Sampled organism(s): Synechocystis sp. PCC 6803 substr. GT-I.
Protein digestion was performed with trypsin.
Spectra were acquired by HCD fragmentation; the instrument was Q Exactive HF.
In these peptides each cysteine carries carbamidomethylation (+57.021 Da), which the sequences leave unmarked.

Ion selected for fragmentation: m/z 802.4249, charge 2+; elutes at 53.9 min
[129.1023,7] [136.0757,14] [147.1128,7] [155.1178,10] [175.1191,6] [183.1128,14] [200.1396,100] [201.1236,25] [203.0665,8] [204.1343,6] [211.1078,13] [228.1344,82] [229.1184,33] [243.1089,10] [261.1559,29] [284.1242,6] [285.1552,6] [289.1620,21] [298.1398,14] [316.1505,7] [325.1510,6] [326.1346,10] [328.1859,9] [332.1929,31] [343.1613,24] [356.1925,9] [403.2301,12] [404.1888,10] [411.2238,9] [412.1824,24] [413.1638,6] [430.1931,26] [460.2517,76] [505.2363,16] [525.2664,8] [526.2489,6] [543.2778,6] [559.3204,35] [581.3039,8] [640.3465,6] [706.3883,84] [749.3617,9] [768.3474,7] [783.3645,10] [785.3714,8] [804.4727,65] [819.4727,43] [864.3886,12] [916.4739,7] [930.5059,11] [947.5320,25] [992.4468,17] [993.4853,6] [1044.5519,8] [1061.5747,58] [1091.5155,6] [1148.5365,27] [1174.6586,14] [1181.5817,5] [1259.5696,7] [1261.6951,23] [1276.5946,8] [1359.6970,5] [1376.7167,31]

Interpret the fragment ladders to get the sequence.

Precursor: m/z 802.4249; charge: 2+; neutral mass: 1602.835 Da.

Starting from water plus a proton (19.018), the y series reads from the C-terminus:
y1 147.1128: +128.0950 = K
y2 204.1343: +57.0215 = G
y3 261.1559: +57.0216 = G
y4 332.1929: +71.0370 = A
y5 403.2301: +71.0372 = A
y6 460.2517: +57.0216 = G
y7 559.3204: +99.0687 = V
y8 706.3883: +147.0679 = F
y9 819.4727: +113.0844 = L/I
y10 947.5320: +128.0593 = Q
y11 1061.5747: +114.0427 = N
y12 1174.6586: +113.0839 = L/I
y13 1261.6951: +87.0365 = S
y14 1376.7167: +115.0216 = D
Between the last y ion and the whole peptide (MH+): 227.13 = a gap that fits A + R, or L/I + N, or Q + V (order open)

b ladder (N-terminus first), start = proton (1.007):
b2 228.1344: +227.1271 = a gap that fits A + R, or L/I + N, or Q + V (order open)
b3 343.1613: +115.0269 = D
b4 430.1931: +87.0318 = S
b5 543.2778: +113.0847 = L/I

What the steps support is {227.1271}DSLNQLFVGAAGGK; they leave the rest open. Read L as L or I.

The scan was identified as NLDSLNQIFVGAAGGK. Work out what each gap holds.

227.1271 Da is NL, whose residues add up to 227.127.
Its calculated mass is 1602.837 Da, and the precursor gives 1602.835.

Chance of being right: 0.99
Peak assignments: y1 at 147.1128, y2 at 204.1343, y3 at 261.1559, y4 at 332.1929, y5 at 403.2301, y6 at 460.2517, y7 at 559.3204, y8 at 706.3883, y9 at 819.4727, y10 at 947.5320, y11 at 1061.5747, y12 at 1174.6586, y13 at 1261.6951, y14 at 1376.7167, b2 at 228.1344, b3 at 343.1613, b4 at 430.1931, b5 at 543.2778, y1-H2O at 129.1023, y10-NH3 at 930.5059, y11-NH3 at 1044.5519, y14-NH3 at 1359.6970, b2-NH3 at 211.1078, b3-H2O at 325.1510, b3-NH3 at 326.1346, b4-H2O at 412.1824, b4-NH3 at 413.1638, b5-H2O at 525.2664, b5-NH3 at 526.2489, b7-NH3 at 768.3474, a2 at 200.1396, internal SL-H2O at 183.1128, internal SL at 201.1236, internal DS at 203.0665, internal LD at 229.1184, internal NQ at 243.1089, internal LDS-H2O at 298.1398, internal LDS at 316.1505, internal LNQ at 356.1925